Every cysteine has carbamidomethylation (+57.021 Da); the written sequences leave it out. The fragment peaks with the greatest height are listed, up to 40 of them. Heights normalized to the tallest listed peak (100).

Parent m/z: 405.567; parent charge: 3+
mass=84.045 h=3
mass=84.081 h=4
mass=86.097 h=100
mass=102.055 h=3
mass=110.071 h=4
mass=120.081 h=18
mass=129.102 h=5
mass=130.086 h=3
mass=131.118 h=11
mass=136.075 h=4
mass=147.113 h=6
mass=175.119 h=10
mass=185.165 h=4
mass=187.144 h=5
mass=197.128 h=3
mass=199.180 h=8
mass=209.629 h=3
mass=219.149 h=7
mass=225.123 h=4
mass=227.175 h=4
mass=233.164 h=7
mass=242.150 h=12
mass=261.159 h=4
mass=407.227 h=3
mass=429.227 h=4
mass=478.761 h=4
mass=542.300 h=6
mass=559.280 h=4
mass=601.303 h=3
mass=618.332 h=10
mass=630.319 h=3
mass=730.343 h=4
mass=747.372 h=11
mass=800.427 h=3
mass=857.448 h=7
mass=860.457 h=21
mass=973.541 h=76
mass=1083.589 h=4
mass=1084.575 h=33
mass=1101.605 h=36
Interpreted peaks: 175.12 y1; 209.63 y3^2; 618.33 y5; 747.37 y6; 860.46 y7; 973.54 y8; 1101.61 y9; 242.15 b2; 601.30 y5-NH3; 730.34 y6-NH3; 478.76 y8-NH3^2; 1083.59 y9-H2O; 1084.58 y9-NH3; 542.30 y9-H2O^2; 225.12 b2-NH3; 199.18 int LI-CO; 227.18 int LI; 84.05 immonium E-H2O; 86.10 immonium L/I; 102.06 immonium E
Top hit: IQLIEAESRR
Confidence: very strong, 99%
Mods: none
Elemental formula: C51H91N17O17
Calculated mass: 1213.6779 Da
Backbone bonds with an ion: 7 of 9
Source protein: Tropomyosin (NEMVEDRAFT_v1g210012, A7SC63)
Protein positions: 56-65
Organism: Nematostella vectensis
Neutral mass: 1213.679 Da
Residues the ladder does not order: A6-E7, S8-R9

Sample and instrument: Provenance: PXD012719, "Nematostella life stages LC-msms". organism=Nematostella vectensis. Proteolysis was carried out with trypsin. The spectra were recorded on Q Exactive. Where isotope peaks gave a fragment's charge, it was converted to its singly charged m/z.